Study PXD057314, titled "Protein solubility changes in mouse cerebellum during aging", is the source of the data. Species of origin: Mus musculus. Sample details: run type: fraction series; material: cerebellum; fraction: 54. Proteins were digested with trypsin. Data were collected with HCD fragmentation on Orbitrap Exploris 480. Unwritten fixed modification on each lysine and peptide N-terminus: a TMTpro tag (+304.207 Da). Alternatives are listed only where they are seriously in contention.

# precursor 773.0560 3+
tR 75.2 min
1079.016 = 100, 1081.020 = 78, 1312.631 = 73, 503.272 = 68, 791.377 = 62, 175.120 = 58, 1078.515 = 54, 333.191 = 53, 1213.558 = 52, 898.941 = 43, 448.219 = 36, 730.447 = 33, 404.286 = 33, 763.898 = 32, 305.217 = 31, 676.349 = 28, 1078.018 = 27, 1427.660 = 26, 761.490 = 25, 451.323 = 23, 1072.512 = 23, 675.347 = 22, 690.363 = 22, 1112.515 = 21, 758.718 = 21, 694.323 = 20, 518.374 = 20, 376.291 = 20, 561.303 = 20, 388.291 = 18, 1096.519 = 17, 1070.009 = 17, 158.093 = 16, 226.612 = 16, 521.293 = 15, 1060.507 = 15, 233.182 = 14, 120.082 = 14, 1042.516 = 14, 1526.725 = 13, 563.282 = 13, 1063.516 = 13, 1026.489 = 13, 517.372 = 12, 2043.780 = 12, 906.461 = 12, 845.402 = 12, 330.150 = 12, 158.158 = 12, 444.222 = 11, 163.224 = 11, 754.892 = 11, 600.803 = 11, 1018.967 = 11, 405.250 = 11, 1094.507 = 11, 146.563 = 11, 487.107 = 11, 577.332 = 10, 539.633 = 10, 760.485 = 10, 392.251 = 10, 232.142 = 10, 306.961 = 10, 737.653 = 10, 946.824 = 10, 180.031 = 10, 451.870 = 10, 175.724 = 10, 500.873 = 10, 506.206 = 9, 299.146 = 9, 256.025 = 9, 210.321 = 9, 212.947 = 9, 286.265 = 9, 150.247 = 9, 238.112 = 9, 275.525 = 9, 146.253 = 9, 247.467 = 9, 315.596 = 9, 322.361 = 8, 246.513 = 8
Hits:
#1 SENRVDVTSSFPMTETGR | 0.99
Modifications: only the fixed ones; Chemical formula: C90[13C]7H158N26[15N]2O35S; Calculated monoisotopic mass: 2316.1341 Da; Precursor error: +5.2 ppm; Share of listed intensity explained: 41%; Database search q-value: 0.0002; Source protein: Leucine-rich repeats and calponin homology (CH) domain containing 3 (Lrch3, B2RXP1); Location: 570-587; Species: Mus musculus; Precursor neutral mass: 2316.146 Da; Order taken from the database: N3-R4, T14-E15
Peak annotations:
| m/z | ion |
|---|---|
| 1312.631 | y12 |
| 503.272 | b6 2+ |
| 791.377 | y7 |
| 175.120 | y1 |
| 333.191 | y3 |
| 1213.558 | y11 |
| 898.941 | y16 2+ |
| 763.898 | b11 2+ |
| 305.217 | cleaved tag |
| 1427.660 | y13 |
| 690.363 | b10 2+ |
| 1112.515 | y10 |
| 694.323 | y6 |
| 158.093 | y1-NH3 |
| 521.293 | b2 |
| 120.082 | imm F |
| 1526.725 | y14 |
| 563.282 | y5 |
| 1063.516 | b17-NH3 2+ |
| 330.150 | int. PMT |
| 444.222 | y4-H2O |
| 754.892 | b11-H2O 2+ |
| 1094.507 | y10-H2O |
| 392.251 | b1 |
| 232.142 | y2 |